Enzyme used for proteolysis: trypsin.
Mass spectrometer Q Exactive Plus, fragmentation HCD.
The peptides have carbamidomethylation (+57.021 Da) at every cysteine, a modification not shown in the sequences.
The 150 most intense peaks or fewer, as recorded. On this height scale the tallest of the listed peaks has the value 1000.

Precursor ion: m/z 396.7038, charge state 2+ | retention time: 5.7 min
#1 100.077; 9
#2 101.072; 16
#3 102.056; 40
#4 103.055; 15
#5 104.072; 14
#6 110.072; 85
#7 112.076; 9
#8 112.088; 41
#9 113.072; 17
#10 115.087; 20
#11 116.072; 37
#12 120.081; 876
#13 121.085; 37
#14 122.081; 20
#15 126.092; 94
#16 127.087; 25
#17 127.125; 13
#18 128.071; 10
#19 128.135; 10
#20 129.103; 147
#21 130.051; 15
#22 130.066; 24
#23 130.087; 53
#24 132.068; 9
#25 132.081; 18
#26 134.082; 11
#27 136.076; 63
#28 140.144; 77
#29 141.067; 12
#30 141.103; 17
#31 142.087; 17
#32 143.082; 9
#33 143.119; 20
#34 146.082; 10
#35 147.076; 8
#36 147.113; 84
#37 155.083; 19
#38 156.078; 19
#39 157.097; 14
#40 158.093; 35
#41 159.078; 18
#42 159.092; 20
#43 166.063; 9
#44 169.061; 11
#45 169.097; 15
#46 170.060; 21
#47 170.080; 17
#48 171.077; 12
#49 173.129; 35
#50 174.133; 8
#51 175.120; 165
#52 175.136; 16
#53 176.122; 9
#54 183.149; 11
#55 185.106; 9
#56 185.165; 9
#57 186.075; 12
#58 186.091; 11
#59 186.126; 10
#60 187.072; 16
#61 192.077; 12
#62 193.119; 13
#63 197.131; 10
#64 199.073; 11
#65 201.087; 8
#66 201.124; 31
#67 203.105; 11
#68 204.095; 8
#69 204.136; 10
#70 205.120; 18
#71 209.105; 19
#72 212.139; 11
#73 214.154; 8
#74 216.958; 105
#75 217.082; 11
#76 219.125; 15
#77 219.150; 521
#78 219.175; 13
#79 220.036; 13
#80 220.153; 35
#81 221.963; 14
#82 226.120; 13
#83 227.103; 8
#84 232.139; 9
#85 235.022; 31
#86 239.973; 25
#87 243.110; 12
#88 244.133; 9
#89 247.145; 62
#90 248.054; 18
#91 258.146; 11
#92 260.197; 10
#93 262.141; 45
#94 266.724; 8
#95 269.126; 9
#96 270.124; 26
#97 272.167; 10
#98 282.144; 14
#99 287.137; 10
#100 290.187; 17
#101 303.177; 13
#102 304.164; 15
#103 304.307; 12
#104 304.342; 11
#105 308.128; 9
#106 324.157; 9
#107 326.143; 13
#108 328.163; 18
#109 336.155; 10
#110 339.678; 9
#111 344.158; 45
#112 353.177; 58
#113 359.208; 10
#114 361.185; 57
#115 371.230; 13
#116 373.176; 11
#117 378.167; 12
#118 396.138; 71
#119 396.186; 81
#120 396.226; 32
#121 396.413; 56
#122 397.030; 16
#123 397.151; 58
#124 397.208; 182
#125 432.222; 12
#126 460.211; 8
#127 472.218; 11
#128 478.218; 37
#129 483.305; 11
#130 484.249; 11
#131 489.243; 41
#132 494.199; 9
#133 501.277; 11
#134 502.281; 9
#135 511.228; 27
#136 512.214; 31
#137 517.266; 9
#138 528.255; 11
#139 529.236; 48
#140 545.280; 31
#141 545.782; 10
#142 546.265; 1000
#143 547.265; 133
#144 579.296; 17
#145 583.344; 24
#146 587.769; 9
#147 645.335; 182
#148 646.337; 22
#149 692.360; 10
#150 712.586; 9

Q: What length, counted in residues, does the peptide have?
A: 7 residues in total.

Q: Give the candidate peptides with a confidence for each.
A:
#1 FVGQGER (firm)

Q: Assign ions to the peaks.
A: Q immonium at 101.07, E immonium at 102.06, R-NH3 immonium at 112.09, F immonium at 120.08, F immonium isotope at 121.09, int(VG-CO) at 129.10, int(VG) at 157.10, y1-NH3 at 158.09, int(GE-CO) at 159.08, int(GE-H2O) at 169.06, y1 at 175.12, y1 isotope at 176.12, int(GQ) at 186.09, int(GE) at 187.07, a2 at 219.15, a2 isotope at 220.15, int(GQG) at 243.11, b2 at 247.15, y2-NH3 at 287.14, b3 at 304.16, y3-NH3 at 344.16, y3 at 361.19, b4 at 432.22, b5-NH3 at 472.22, b5 at 489.24, y5-H2O at 528.26, y5-NH3 at 529.24, y5 at 546.27, y5 isotope at 547.27, y6 at 645.34, y6 isotope at 646.34

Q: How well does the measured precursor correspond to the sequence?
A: A theoretical m/z of 396.7036 puts the error at +0.6 ppm.

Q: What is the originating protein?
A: signal-recognition-particle GTPase (ZEAMMB73_Zm00001d023431, A0A1D6ITB4), residues 353 to 359 (other genes whose proteins hold it: 2).

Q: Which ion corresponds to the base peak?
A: m/z: 546.265 | Ion: y5 | Description: the last 5 residues (GQGER), charge 1+

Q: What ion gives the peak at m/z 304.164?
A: m/z 304.164 corresponds to b3, i.e. the first 3 residues (FVG), charge 1+.